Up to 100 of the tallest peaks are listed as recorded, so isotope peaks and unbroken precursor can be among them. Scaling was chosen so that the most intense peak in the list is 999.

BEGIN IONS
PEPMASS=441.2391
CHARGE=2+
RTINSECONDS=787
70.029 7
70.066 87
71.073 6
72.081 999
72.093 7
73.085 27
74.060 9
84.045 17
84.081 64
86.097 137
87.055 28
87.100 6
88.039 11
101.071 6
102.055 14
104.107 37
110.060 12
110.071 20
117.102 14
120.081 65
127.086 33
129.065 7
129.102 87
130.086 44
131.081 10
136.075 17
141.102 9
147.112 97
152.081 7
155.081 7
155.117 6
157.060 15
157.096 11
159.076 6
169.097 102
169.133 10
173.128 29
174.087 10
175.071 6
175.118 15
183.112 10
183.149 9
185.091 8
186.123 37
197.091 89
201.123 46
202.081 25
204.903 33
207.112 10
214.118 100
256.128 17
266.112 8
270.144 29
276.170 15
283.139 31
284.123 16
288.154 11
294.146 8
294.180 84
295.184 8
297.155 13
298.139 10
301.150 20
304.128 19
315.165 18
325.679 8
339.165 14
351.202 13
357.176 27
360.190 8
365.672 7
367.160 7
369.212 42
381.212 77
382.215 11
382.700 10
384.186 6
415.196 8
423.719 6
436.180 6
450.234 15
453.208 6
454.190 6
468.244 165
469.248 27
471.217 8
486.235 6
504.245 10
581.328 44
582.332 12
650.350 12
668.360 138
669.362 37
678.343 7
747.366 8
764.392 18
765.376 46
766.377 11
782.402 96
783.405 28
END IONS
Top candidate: VNSLSSFK
How sure: 99%
Monoisotopic mass: 880.4654 Da
Backbone bonds with an ion: 7 of 7
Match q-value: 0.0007
Protein's organism: Mus musculus
Peaks accounted for:
  72.081 V immonium
  73.085 V immonium 13C
  84.081 K-NH3 immonium
  86.097 L/I immonium
  87.055 N immonium
  87.100 L/I immonium 13C
  120.081 F immonium
  129.102 y1-H2O
  130.086 y1-NH3
  147.112 y1
  157.060 internal-SS-H2O
  173.128 internal-SL-CO
  174.087 internal-NS-CO
  175.071 internal-SS
  183.112 internal-SL-H2O
  186.123 a2
  197.091 b2-NH3
  201.123 internal-SL
  202.081 internal-NS
  214.118 b2
  270.144 internal-SLS-H2O
  276.170 y2-H2O
  283.139 b3-H2O
  284.123 b3-NH3
  288.154 internal-SLS
  294.180 y2
  295.184 y2 13C
  297.155 internal-NSL-H2O
  301.150 b3
  315.165 internal-NSL
  325.679 y6-H2O++
  381.212 y3
  382.215 y3 13C
  382.700 y7-H2O++
  450.234 y4-H2O
  468.244 y4
  469.248 y4 13C
  581.328 y5
  582.332 y5 13C
  650.350 y6-H2O
  668.360 y6
  669.362 y6 13C
  764.392 y7-H2O
  765.376 y7-NH3
  766.377 y7-NH3 13C
  782.402 y7
  783.405 y7 13C

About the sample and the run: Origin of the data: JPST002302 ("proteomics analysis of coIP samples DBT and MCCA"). The sample was sourced from Mus musculus. Sample details: genotype: wild type; treatment: anti-MCCA antibody pull-down. For digestion, trypsin was used. For these measurements the instrument was Q Exactive and fragmentation was done by HCD.